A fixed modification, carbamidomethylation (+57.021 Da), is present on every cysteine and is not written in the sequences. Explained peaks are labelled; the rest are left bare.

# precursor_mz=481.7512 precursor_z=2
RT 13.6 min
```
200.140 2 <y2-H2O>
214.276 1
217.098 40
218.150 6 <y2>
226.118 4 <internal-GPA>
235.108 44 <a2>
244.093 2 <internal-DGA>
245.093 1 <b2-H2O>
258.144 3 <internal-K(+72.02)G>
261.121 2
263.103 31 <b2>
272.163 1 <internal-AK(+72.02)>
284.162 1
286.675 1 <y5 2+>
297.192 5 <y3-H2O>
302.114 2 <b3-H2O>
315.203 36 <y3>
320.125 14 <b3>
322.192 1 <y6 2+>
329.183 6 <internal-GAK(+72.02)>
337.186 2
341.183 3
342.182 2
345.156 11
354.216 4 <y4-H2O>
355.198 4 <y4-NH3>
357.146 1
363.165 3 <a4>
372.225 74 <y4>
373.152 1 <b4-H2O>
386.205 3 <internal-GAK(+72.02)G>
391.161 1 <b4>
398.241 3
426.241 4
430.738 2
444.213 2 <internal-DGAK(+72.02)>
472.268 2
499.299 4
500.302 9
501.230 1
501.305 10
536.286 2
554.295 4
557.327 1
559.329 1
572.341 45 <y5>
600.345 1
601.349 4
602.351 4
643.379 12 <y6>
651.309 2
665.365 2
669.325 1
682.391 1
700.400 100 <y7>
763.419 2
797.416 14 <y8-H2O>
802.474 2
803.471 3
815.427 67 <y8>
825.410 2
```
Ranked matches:
1. FDGAK(+72.02)GPAK [75%]
2. none of these [25%]
Neutral mass: 961.488 Da

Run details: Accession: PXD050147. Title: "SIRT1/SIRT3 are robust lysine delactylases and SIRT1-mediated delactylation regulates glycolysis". Sample source (organism): Homo sapiens. The sample: strain: HepG2; material: cells; health: hepatoblastoma; genotype: SIRT1 knockout; extract: lysine lactylation peptide enrichment (pan anti-Kla). Protease for the digest: trypsin. The peptide ions were fragmented by HCD; the mass spectrometer was Q Exactive HF.